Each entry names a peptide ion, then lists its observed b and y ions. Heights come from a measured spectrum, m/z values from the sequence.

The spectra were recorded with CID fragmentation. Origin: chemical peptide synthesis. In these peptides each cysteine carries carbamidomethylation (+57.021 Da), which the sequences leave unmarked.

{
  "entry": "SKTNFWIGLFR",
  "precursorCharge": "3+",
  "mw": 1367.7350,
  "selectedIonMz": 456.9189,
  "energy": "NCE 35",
  "mass": [159.0946, 175.1190, 216.1161, 216.1343, 218.1394, 246.6501, 289.6503, 303.1921, 317.1819, 322.1874, 382.6899, 396.2318, 431.2249, 435.2714, 439.2320, 467.7427, 469.7660, 492.2929, 524.2847, 577.3113, 578.2933, 597.8190, 605.3770, 641.3588, 764.3726, 791.4563, 877.4567, 934.4781, 938.5247],
  "RelativeIntensity": [3.0, 2.8, 5.6, 5.6, 0.7, 3.1, 1.7, 16.5, 0.6, 8.6, 36.3, 9.0, 12.8, 13.6, 100.0, 4.2, 0.4, 84.6, 4.6, 1.8, 9.7, 2.0, 38.4, 1.5, 15.5, 1.6, 1.7, 0.3, 0.1],
  "ion": ["b3(2+)", "y1", "b4(2+)", "b2", "y3(2+)", "y4(2+)", "b5(2+)", "y5(2+)", "b3", "y2", "b6(2+)", "y6(2+)", "b4", "y3", "b7(2+)", "b8(2+)", "y7(2+)", "y4", "b9(2+)", "y9(2+)", "b5", "b10(2+)", "y5", "y10(2+)", "b6", "y6", "b7", "b8", "y7"]
}

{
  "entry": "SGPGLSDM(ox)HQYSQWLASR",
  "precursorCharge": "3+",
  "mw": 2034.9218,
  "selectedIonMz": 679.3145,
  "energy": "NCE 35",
  "mass": [223.6397, 242.1135, 262.1510, 299.1350, 316.6794, 333.1881, 380.7086, 412.2191, 424.2247, 446.2722, 449.6898, 499.2511, 513.7191, 569.7856, 595.2507, 614.2780, 638.3151, 638.7668, 702.7961, 711.8328, 760.4100, 761.3134, 769.3463, 795.8357, 812.8622, 847.4421, 852.3777, 869.4043, 887.8963, 897.9150, 898.3723, 931.4124, 946.4414, 974.9521, 1010.5054, 1026.4309, 1138.5640, 1189.4943, 1275.6229, 1276.5262, 1404.5848, 1422.6583],
  "RelativeIntensity": [0.1, 0.9, 2.2, 4.0, 0.8, 6.7, 0.7, 13.0, 0.7, 9.7, 0.6, 2.2, 3.0, 3.0, 7.3, 4.0, 3.3, 6.6, 7.3, 22.7, 7.3, 3.8, 15.6, 6.1, 100.0, 10.7, 5.2, 23.9, 3.1, 25.4, 25.4, 0.4, 11.0, 0.5, 5.6, 0.8, 0.8, 0.6, 0.1, 0.8, 0.3, 0.1],
  "ion": ["y4(2+)", "b3", "y2", "b4", "y5(2+)", "y3", "y6(2+)", "b5", "y7(2+)", "y4", "b9(2+)", "b6", "b10(2+)", "y9(2+)", "b11(2+)", "b7", "y10(2+)", "b12(2+)", "b13(2+)", "y11(2+)", "y6", "b8", "y12(2+)", "b14(2+)", "y13(2+)", "y7", "b15(2+)", "y14(2+)", "b16(2+)", "y15(2+)", "b9", "b17(2+)", "y16(2+)", "y17(2+)", "y8", "b10", "y9", "b11", "y10", "b12", "b13", "y11"]
}

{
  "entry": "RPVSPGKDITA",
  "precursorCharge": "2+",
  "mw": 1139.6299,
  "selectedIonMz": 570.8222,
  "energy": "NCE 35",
  "mass": [191.1026, 254.1611, 269.1608, 304.1867, 351.1951, 353.2296, 361.7190, 394.7111, 419.2137, 419.2325, 440.2616, 444.2453, 475.7745, 492.7717, 526.2984, 537.3143, 547.3086, 594.3358, 604.3301, 701.3828, 722.4308, 788.4149, 837.4577, 887.4833, 950.5418, 984.5360, 1051.5895],
  "RelativeIntensity": [7.2, 8.5, 0.1, 2.3, 0.3, 24.1, 6.2, 0.8, 54.0, 54.0, 52.1, 0.8, 100.0, 1.4, 53.1, 0.8, 5.2, 13.8, 0.7, 11.1, 31.5, 6.1, 22.1, 1.3, 17.4, 7.4, 0.1],
  "ion": ["y2", "b2", "b5(2+)", "y3", "y7(2+)", "b3", "b7(2+)", "y8(2+)", "y4", "b8(2+)", "b4", "y9(2+)", "b9(2+)", "y10(2+)", "b10(2+)", "b5", "y5", "b6", "y6", "y7", "b7", "y8", "b8", "y9", "b9", "y10", "b10"]
}